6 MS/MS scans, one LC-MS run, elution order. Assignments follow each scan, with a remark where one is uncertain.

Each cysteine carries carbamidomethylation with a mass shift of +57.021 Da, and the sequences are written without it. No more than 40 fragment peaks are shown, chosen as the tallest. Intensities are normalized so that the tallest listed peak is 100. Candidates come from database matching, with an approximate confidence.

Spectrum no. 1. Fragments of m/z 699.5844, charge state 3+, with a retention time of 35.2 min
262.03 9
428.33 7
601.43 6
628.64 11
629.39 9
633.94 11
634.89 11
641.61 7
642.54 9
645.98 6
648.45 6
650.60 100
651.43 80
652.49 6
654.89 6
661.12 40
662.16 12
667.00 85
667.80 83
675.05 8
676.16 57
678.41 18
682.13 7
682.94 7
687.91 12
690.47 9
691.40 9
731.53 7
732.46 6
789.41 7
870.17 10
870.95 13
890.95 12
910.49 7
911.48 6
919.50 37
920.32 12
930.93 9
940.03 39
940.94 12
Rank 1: AM(ox)GDEDS(ph)GDSDTS(ph)PKPSPK, speculative or AM(ox)GDEDSGDSDTS(ph)PKPS(ph)PK, speculative or AM(ox)GDEDSGDS(ph)DTS(ph)PKPSPK, speculative or AM(ox)GDEDS(ph)GDSDTSPKPS(ph)PK, speculative
Assigned peaks for the first candidate: 428.33 y4, 648.45 y12^2, 789.41 y14^2, 940.03 y17^2, 676.16 y18^3, 682.94 y13-H3PO4^2, 890.95 y17-H3PO4^2, 930.93 y17-H2O^2, 667.00 precursor-H3PO4^3

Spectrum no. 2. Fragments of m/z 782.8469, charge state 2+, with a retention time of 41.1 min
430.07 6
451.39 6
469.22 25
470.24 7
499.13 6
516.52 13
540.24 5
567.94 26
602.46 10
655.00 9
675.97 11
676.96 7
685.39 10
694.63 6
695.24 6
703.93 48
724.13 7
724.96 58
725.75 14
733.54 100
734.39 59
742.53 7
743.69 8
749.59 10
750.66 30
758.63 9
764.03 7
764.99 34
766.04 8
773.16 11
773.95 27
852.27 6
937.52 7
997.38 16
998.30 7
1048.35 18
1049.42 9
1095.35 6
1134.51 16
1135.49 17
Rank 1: GTPSSSPVS(ph)PQESPK, fair or GTPSSSPVSPQES(ph)PK, speculative
Assigned peaks for the first candidate: 685.39 y6, 1048.35 y9, 1135.49 y10, 703.93 y13^2, 430.07 b5, 499.13 b6-H2O, 695.24 b8-H2O, 733.54 precursor-H3PO4^2, 773.95 precursor-H2O^2, 1049.42 y9 M+1

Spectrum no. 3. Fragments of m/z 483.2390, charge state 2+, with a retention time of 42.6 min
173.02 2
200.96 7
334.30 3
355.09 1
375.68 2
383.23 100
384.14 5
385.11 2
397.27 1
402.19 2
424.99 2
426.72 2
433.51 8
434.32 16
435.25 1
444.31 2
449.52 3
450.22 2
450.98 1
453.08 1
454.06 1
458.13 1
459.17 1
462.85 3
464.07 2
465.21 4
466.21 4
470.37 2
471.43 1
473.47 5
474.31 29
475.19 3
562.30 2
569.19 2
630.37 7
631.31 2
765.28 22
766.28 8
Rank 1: LSPVS(ph)PSAK, fair or LSPVSPS(ph)AK, speculative
Assigned peaks for the first candidate: 765.28 y7, 383.23 y7^2, 334.30 y7-H3PO4^2, 434.32 precursor-H3PO4^2, 474.31 precursor-H2O^2, 766.28 y7 M+1

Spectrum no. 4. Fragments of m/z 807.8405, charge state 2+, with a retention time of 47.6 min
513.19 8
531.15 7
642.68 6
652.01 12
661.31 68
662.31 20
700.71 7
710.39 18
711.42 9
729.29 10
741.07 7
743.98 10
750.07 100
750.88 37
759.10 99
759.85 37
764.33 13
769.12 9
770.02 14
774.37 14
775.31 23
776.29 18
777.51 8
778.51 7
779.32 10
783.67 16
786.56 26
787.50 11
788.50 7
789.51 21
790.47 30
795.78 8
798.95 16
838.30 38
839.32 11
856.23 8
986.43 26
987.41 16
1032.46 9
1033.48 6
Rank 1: LTSS(ph)CPDLPSQSDK, tentative or LTS(ph)SCPDLPSQSDK, speculative
Assigned peaks for the first candidate: 661.31 y6, 774.37 y7, 986.43 y9, 700.71 y12^2, 652.01 y12-H3PO4^2, 531.15 b5-H3PO4, 856.23 b8-H3PO4, 759.10 precursor-H3PO4^2, 798.95 precursor-H2O^2, 662.31 y6 M+1, 987.41 y9 M+1

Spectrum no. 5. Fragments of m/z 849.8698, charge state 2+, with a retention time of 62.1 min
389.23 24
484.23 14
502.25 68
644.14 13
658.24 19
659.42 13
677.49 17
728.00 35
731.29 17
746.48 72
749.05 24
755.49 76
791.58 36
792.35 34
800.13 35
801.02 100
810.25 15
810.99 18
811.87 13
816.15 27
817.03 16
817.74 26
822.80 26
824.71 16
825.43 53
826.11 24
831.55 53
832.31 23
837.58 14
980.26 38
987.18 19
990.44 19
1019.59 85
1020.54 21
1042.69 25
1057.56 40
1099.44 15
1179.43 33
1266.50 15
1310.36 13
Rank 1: EDTSSCS(ph)PPGVLLEK, good
Assigned peaks: 389.23 y3, 502.25 y4, 658.24 y6, 755.49 y7, 1019.59 y9, 1179.43 y10, 1266.50 y11, 677.49 y12^2, 728.00 y13^2, 1310.36 b12, 484.23 y4-H2O, 749.05 b7-H3PO4, 1099.44 b11-H3PO4, 801.02 precursor-H3PO4^2, 1020.54 y9 M+1

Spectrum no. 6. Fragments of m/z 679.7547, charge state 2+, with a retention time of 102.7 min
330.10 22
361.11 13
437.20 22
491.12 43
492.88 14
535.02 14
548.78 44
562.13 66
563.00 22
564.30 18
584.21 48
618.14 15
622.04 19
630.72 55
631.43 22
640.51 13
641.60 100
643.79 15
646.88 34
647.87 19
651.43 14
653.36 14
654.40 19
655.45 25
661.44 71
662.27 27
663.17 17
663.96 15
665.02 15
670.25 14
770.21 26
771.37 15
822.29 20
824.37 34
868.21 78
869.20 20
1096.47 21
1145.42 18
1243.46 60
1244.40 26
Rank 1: GFS(ph)YFGEDLM(ox)P, firm
Assigned peaks: 491.12 y4, 824.37 y7, 535.02 b4, 868.21 b7, 1096.47 b9, 1243.46 b10, 437.20 b4-H3PO4, 584.21 b5-H3PO4, 770.21 b7-H3PO4, 1145.42 b10-H3PO4, 630.72 precursor-H3PO4^2, 771.37 b7-H3PO4 M+1, 869.20 b7 M+1, 1244.40 b10 M+1

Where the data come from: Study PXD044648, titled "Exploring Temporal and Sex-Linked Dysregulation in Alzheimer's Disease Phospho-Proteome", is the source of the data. The specimen is from Mus musculus. Hippocampus lysed in 2% SDS with protease/phosphatase inhibitors, FASP digestion with LysC/trypsin, C18 desalting, TiO2 phosphopeptide enrichment; 300 ng injected, randomized; NanoAcquity UPLC with Orbitrap Elite LC-MS/MS. Recorded for this sample: material: hippocampus; time: 9 months of age; extract: TiO2-enriched phosphopeptides. Proteins were proteolysed with trypsin. Instrument: LTQ Orbitrap Elite; fragmentation: CID. MS2 resolution: low (0.5 m/z tolerance).